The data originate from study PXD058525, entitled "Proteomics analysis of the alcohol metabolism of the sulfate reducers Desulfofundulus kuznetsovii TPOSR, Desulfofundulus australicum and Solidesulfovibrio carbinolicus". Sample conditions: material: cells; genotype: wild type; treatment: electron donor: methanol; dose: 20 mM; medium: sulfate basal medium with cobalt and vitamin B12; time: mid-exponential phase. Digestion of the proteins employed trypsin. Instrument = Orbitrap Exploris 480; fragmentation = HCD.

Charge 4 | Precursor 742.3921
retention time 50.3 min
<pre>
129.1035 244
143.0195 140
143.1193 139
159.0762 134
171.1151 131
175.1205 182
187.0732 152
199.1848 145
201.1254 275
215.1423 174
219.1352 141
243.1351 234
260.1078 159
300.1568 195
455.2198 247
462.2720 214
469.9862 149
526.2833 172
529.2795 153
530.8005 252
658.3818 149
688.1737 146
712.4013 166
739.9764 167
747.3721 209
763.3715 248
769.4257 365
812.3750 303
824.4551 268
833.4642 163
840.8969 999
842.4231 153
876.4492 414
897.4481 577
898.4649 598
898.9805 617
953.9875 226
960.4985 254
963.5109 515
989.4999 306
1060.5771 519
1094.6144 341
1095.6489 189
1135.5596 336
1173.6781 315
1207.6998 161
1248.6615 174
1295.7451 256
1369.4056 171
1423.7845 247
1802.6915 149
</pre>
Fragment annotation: y1 at 175.1205; y4 at 462.2720; b9²⁺ at 530.8005; b6 at 763.3715; y14²⁺ at 812.3750; y15²⁺ at 840.8969; b7 at 876.4492; y16²⁺ at 897.4481; y17²⁺ at 953.9875; y18²⁺ at 989.4999; b9 at 1060.5771; y10 at 1135.5596; b10 at 1173.6781; y11 at 1248.6615
Peptide call: YKDLQDIIAILGMDELSDDDKLTVSR
Confidence: highly likely
Calculated mass: 2965.4954 Da
Precursor mass error: +14.8 ppm
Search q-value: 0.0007
Looks chimeric with: ADLEMQIESLTEELAYLKK/3 at m/z 742.06, with b2 at 187.0732; b3 at 300.1568; y9 at 1094.6144; y10 at 1207.6998; y12 at 1423.7845